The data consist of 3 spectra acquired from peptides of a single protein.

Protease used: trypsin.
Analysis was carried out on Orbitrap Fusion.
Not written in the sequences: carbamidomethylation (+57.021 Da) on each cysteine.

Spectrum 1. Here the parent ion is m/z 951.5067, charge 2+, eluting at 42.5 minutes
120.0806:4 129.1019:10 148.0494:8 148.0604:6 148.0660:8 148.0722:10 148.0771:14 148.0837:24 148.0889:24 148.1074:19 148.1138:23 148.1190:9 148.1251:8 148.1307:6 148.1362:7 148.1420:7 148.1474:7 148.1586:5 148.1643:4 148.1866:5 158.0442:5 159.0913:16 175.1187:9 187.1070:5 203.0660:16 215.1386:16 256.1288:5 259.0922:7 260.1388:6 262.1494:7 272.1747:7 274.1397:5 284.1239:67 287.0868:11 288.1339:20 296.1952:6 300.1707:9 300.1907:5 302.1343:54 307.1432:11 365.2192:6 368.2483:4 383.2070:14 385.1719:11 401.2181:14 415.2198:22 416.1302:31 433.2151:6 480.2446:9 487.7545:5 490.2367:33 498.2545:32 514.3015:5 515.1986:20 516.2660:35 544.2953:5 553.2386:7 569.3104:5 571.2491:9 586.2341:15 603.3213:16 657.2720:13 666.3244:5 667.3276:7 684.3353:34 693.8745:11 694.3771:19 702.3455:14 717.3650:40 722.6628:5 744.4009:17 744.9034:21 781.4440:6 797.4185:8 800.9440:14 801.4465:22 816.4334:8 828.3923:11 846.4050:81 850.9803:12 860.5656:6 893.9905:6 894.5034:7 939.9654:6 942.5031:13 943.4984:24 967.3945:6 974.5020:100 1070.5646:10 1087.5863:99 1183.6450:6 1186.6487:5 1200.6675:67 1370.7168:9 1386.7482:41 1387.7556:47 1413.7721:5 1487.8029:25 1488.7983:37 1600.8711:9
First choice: DSVLTWLLKENLGGNSR (99%)
Peak labels:
- y9, 974.5020
- y10, 1087.5863
- y8, 846.4050
- b3-H2O, 284.1239
- y11, 1200.6675
- b3, 302.1343
- y12 M+1, 1387.7556
- y12, 1386.7482
- y7, 717.3650
- y13 M+1, 1488.7983
- b5, 516.2660
- b6-H2O, 684.3353
- y5, 490.2367
- b5-H2O, 498.2545
- y13, 1487.8029
- b4, 415.2198
- y14 2+ M+1, 801.4465
- y13 2+ M+1, 744.9034
- int TW, 288.1339
- y12 2+ M+1, 694.3771
- y13 2+, 744.4009
- b2, 203.0660
- y6, 603.3213
- W immonium, 159.0913
- int LT, 215.1386
- int LTW-H2O, 383.2070
- int LTW, 401.2181
- b6, 702.3455
- y14 2+, 800.9440
- precursor-H2O 2+, 942.5031
- y12 2+, 693.8745
- y8-H2O, 828.3923
- y10-NH3, 1070.5646
- y1, 175.1187
- int WL, 300.1707
- y14, 1600.8711
- b7-H2O, 797.4185
- y2, 262.1494
- int WL-CO, 272.1747
- int TW-CO, 260.1388
- y4, 433.2151
- y16 2+, 893.9905
- y11-NH3, 1183.6450
- int LTWL, 514.3015
- y9 2+, 487.7545
- y10 2+, 544.2953
- int SV, 187.1070
- a3, 274.1397
- int SVL, 300.1907

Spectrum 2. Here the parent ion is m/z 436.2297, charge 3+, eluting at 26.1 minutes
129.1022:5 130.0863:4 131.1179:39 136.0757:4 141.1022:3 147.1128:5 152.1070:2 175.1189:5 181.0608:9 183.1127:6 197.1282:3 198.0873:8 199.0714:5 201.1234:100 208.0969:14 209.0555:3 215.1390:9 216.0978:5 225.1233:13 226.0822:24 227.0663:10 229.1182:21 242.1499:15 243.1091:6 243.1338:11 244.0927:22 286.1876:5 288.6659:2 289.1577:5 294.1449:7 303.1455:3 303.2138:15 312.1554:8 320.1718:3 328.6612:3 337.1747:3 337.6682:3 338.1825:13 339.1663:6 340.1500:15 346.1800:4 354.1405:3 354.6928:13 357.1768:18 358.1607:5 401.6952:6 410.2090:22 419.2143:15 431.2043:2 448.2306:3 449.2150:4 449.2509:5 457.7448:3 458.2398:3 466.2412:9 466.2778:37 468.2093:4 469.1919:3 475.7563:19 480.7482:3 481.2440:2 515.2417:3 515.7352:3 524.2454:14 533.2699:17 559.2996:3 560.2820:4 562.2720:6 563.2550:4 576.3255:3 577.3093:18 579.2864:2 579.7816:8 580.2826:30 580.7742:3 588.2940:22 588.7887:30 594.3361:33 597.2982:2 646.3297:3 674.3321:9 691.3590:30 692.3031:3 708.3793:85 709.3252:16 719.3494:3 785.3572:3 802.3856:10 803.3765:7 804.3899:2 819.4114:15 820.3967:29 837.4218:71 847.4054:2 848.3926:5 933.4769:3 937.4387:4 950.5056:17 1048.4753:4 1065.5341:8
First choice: LQDLENQYRK (99%)
Peak labels:
- int DL-CO, 201.1234
- y5, 708.3793
- y6, 837.4218
- y3, 466.2778
- y4, 594.3361
- y9-NH3 2+, 588.7887
- y5-NH3, 691.3590
- y6-NH3, 820.3967
- y9-H2O 2+, 588.2940
- int QD, 244.0927
- y6-H2O 2+, 410.2090
- int DL, 229.1182
- y7 2+, 475.7563
- b3, 357.1768
- y4-NH3, 577.3093
- y8 2+, 533.2699
- y7, 950.5056
- b3-NH3, 340.1500
- y2, 303.2138
- y6 2+, 419.2143
- y6-H2O, 819.4114
- b2, 242.1499
- b2-NH3, 225.1233
- y5 2+, 354.6928
- int LE, 243.1338
- int LE-CO, 215.1390
- y8, 1065.5341
- int NQYR, 562.2720
- b3-H2O, 339.1663
- int NQ, 243.1091
- y1, 147.1128
- y3-NH3, 449.2509
- int QD-CO, 216.0978
- y4-NH3 2+, 289.1577
- int DLE, 358.1607
- y2-NH3, 286.1876
- y1-H2O, 129.1022
- Y immonium, 136.0757
- y5-NH3 2+, 346.1800
- y1-NH3, 130.0863
- y4-H2O, 576.3255
- int QYR, 448.2306
- y7-NH3, 933.4769
- int YR, 320.1718
- y9 2+, 597.2982

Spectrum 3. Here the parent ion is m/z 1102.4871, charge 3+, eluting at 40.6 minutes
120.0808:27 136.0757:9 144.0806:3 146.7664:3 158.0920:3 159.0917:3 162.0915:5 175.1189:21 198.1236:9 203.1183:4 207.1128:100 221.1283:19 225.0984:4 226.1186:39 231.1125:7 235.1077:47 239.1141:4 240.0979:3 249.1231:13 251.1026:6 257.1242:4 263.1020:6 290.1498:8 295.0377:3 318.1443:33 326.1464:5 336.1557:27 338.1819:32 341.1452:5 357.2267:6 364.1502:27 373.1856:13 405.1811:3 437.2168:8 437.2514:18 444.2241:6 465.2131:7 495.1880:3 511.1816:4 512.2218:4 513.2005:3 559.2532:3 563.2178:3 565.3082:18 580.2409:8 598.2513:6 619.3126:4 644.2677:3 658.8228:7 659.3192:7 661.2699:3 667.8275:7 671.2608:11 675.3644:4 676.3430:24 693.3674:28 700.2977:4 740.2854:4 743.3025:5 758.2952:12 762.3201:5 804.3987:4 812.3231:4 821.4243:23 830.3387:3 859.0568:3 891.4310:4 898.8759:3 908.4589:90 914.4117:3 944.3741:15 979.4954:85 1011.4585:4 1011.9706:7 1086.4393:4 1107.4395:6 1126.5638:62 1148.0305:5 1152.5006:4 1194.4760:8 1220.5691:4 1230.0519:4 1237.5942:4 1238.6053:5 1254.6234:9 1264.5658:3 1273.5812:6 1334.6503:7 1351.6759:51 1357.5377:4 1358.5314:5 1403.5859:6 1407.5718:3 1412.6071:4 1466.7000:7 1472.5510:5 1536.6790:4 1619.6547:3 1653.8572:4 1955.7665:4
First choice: SFTFDYSYWSHTSTEDPQFASQQQVYR (99%)
Peak labels:
- a2, 207.1128
- y7, 908.4589
- y8, 979.4954
- y9, 1126.5638
- y11, 1351.6759
- b2, 235.1077
- int PQ, 226.1186
- b3-H2O, 318.1443
- y2, 338.1819
- y5, 693.3674
- int TFD, 364.1502
- b3, 336.1557
- F immonium, 120.0808
- y11 2+, 676.3430
- y6, 821.4243
- y1, 175.1189
- int FT-CO, 221.1283
- y4, 565.3082
- y3, 437.2514
- int FT, 249.1231
- int PQF, 373.1856
- Y immonium, 136.0757
- int PQ-CO, 198.1236
- y10, 1254.6234
- b5-H2O, 580.2409
- b4-H2O, 465.2131
- y11-NH3, 1334.6503
- int PQFASQ, 659.3192
- y11-NH3 2+, 667.8275
- y12, 1466.7000
- int FT-H2O, 231.1125
- int PQFA, 444.2241
- int FD, 263.1020
- int YS, 251.1026
- b5, 598.2513
- int SHT, 326.1464
- int DPQ, 341.1452
- y10-NH3 M+1, 1238.6053
- b6-H2O, 743.3025
- y19 2+, 1148.0305
- y6-NH3, 804.3987
- int WSHT, 512.2218
- y7-NH3, 891.4310
- int SH, 225.0984
- int QQ, 257.1242
- int HT, 239.1141
- y10-NH3, 1237.5942
- b7-H2O, 830.3387
- y21-NH3 2+, 1264.5658
- W immonium, 159.0917
- int FDYS, 513.2005
- y1-NH3, 158.0920

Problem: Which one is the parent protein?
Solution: Kinesin-like protein KIF1C (KIF1C, O43896).

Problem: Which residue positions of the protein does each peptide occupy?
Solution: SFTFDYSYWSHTSTEDPQFASQQQVYR (49-75), DSVLTWLLKENLGGNSR (302-318), LQDLENQYRK (647-656).

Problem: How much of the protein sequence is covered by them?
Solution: Coverage: 54 of 1103 residues, 5%.